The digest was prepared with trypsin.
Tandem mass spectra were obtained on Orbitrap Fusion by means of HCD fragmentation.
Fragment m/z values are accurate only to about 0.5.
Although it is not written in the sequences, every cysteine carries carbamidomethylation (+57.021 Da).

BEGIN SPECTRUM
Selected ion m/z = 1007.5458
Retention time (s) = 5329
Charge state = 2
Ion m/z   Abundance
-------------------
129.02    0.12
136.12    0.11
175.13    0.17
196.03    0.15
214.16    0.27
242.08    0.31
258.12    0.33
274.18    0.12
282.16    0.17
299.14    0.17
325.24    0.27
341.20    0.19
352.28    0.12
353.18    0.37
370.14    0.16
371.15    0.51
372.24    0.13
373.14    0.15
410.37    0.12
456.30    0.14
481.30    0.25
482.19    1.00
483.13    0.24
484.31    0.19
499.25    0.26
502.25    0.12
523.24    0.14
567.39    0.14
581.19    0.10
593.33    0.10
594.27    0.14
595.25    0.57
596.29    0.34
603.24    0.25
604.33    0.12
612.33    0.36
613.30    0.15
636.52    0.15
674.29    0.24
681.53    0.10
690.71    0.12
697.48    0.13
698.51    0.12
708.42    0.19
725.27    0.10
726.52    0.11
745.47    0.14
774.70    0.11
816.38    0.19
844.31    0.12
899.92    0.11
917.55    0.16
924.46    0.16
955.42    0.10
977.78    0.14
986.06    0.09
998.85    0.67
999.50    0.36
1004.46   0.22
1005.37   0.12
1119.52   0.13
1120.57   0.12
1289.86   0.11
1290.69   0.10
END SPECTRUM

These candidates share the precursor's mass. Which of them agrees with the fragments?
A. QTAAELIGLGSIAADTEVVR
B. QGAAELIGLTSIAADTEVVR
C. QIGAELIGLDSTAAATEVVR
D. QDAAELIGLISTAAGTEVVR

The answer is C. Number of matched b and y ions: 6 for A, 7 for B, 18 for C and 5 for D.

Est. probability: 0.99
What each peak is: 482.19 = b5-NH3+; 998.85 = prec-H2O++; 595.25 = b6-NH3+; 353.18 = b4-NH3+; 999.50 = prec-NH3++; 612.33 = b6+; 242.08 = b2+; 214.16 = a2+; 499.25 = b5+; 603.24 = y5+; 483.13 = b5-NH3+ iso1; 674.29 = y6+; 1004.46 = y10+; 816.38 = y8+; 708.42 = b7-NH3+; 299.14 = b3+; 282.16 = b3-NH3+; 175.13 = y1+; 370.14 = b4+; 917.55 = y9+; 373.14 = y3+; 613.30 = b6+ iso1; 594.27 = b6-H2O+; 745.47 = y7+; 1119.52 = y11+; 274.18 = y2+; 1005.37 = y10+ iso1; 604.33 = y5+ iso1; 502.25 = y4+; 725.27 = b7+